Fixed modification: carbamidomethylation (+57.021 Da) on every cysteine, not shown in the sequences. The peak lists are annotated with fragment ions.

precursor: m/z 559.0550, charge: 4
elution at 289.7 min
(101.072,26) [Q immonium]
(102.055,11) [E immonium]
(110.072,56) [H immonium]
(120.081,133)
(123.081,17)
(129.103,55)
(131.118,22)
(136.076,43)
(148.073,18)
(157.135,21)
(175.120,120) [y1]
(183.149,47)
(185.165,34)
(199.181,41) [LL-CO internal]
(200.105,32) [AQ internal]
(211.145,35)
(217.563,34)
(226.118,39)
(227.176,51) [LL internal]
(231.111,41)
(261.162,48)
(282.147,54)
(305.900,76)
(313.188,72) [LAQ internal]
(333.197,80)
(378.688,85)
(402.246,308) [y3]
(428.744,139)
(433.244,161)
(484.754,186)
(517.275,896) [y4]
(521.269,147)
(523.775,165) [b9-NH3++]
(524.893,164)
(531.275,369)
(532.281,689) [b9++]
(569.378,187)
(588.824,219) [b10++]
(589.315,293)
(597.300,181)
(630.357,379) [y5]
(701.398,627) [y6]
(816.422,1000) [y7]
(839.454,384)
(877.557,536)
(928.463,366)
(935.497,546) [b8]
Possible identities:
#1 KLHDQELAQLLQDALDINR | 0.99
Monoisotopic mass: 2232.1862 Da; Explained intensity: 57%; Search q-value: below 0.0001; Residues whose order the peaks leave open: K1-A8, L11-Q12, I17-N18

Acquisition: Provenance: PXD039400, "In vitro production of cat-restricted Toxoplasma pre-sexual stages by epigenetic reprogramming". The study's record names Homo sapiens and Toxoplasma gondii RH. Recorded for this sample: strain: RH AP2XII-1 mAID / AP2XI-2 mAID; material: infected human foreskin fibroblast cells; genotype: AP2XII-1 and AP2XI-2 conditional double knockdown (auxin-inducible degron); treatment: indole-3-acetic acid (AP2 depletion); time: 48 h; medium: DMEM with 10% fetal bovine serum. Protein cleavage by trypsin. Instrument for these spectra: Q Exactive HF.